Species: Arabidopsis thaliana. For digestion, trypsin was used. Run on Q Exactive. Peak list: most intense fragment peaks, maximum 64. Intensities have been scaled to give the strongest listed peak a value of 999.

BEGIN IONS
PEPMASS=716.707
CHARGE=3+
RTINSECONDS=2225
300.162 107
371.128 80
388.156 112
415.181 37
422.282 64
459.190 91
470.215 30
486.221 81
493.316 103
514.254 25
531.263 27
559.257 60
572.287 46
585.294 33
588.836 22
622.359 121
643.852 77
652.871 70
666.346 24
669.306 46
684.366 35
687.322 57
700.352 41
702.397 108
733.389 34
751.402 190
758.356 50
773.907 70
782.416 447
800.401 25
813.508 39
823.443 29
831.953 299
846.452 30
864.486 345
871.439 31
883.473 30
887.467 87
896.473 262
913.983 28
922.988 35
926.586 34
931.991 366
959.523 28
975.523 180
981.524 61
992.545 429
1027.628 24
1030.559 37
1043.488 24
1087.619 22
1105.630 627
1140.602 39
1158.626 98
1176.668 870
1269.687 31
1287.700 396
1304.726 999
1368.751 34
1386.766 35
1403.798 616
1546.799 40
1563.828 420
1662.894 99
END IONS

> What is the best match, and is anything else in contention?
1. ADVAEVC[+57.0215]VQALQLEEAKFK, 99%

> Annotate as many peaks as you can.
415.181 is int DVAE, 422.282 is y3, 486.221 is b5, 493.316 is y4, 585.294 is b6, 588.836 is y10²⁺, 622.359 is y5, 652.871 is y11²⁺, 702.397 is y12²⁺, 733.389 is y6-H2O, 751.402 is y6, 773.907 is y13-NH3²⁺, 782.416 is y13²⁺, 823.443 is y14-NH3²⁺, 831.953 is y14²⁺, 864.486 is y7, 887.467 is y15-H2O²⁺, 896.473 is y15²⁺, 922.988 is y16-H2O²⁺, 931.991 is y16²⁺, 975.523 is y8-NH3, 981.524 is y17²⁺, 992.545 is y8, 1043.488 is b10, 1087.619 is y9-H2O, 1105.630 is y9, 1176.668 is y10, 1287.700 is y11-NH3, 1304.726 is y11, 1386.766 is y12-NH3, 1403.798 is y12, 1546.799 is y13-NH3, 1563.828 is y13, 1662.894 is y14

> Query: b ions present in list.
b5, b6 and b10.

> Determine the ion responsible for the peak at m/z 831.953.
The ion y14²⁺ gives the peak at m/z 831.953; it corresponds to the last 14 residues (VCVQALQLEEAKFK), charge 2+.

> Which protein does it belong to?
Uncharacterized protein At2g37660, chloroplastic (At2g37660, O80934), residues 278 to 296 (other genes whose proteins hold it: 3).